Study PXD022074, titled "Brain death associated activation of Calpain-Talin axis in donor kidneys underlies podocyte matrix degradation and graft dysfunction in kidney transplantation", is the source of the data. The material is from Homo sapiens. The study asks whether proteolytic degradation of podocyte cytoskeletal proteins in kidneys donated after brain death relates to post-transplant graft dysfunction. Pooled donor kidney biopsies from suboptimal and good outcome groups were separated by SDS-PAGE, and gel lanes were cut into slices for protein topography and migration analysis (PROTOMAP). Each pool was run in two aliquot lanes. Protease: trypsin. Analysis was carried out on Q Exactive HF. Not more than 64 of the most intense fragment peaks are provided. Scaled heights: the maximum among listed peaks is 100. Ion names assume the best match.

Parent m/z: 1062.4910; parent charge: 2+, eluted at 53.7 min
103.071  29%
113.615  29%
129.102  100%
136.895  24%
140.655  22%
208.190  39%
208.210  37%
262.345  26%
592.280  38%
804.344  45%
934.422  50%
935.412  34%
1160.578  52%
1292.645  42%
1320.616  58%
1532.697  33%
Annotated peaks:
592.28 y5
804.34 y7 +PD
934.42 b8
1160.58 b10 +IL
1320.62 b11 +C[Carbamidomethyl]
1532.70 b13 +PD
Putative peptide: GFLTERDDILC[Carbamidomethyl]PDC[Carbamidomethyl]GKDI
ID confidence: weak
Precursor neutral mass: 2122.967 Da